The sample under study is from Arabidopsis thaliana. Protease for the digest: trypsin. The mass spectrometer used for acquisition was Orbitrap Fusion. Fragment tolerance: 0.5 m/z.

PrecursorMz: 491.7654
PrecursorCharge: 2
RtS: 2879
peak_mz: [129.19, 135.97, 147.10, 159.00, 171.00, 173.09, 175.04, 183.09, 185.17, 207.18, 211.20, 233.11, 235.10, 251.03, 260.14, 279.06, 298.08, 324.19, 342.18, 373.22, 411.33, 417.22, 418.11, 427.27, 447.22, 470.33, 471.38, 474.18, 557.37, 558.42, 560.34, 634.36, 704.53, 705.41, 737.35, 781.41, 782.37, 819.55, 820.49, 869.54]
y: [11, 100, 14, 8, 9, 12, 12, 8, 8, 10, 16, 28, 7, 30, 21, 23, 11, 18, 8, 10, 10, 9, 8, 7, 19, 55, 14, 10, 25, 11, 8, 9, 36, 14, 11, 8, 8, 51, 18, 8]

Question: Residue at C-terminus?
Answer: K, that is, lysine.

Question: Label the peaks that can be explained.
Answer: 147.10 is y1, 260.14 is y2, 373.22 is y3, 470.33 is y4, 557.37 is y5, 704.53 is y6, 819.55 is y7, 279.06 is b2, 129.19 is y1-H2O, 251.03 is a2, 471.38 is y4 M+1, 558.42 is y5 M+1, 705.41 is y6 M+1, 820.49 is y7 M+1

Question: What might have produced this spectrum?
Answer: YDFSPLLK
Assignment confidence: 0.99

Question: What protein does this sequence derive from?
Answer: Pentatricopeptide repeat-containing protein At5g42310, chloroplastic (CRP1, Q8L844), residues 82 to 89; number of other genes with the same peptide: 3.

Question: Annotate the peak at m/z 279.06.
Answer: What appears at m/z 279.06 is b2, namely the first 2 residues (YD), charge 1+.

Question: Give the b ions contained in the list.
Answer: b2.